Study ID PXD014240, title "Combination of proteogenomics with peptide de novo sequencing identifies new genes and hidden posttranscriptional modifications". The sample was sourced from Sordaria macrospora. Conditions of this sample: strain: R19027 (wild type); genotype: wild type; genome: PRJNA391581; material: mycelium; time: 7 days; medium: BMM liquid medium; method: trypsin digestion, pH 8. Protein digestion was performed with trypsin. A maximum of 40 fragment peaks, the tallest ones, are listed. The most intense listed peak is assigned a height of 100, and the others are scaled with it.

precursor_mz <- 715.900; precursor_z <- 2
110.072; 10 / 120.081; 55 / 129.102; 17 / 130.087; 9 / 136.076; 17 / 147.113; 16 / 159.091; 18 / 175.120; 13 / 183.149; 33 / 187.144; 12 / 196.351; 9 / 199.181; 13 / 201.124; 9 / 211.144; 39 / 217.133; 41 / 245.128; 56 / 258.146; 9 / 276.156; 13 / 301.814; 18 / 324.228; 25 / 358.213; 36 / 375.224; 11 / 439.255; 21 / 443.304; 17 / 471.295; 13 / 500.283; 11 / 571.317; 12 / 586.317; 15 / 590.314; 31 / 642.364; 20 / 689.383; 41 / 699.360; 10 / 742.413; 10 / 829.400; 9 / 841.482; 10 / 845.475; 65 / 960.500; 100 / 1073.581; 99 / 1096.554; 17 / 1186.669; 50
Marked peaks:
147.113: y(1)
276.156: y(2)
375.224: y(3)
590.314: y(5)
689.383: y(6)
845.475: y(8)
960.500: y(9)
1073.581: y(10)
1186.669: y(11)
642.364: y(12) 2+
245.128: b(2)
358.213: b(3)
471.295: b(4)
742.413: b(7)
841.482: b(8)
129.102: y(1)-H2O
130.087: y(1)-NH3
258.146: y(2)-H2O
217.133: a(2)
443.304: a(4)
183.149: int. PL-CO
211.144: int. PL
324.228: int. PLL
439.255: int. PLLD
120.081: imm(F)
Putative IDs:
- FPLLDGVVSQVEK: 99%
Monoisotopic mass: 1429.7817 Da
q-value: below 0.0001
Organism: Sordaria macrospora
Order taken from the database: G6-V7, S9-Q10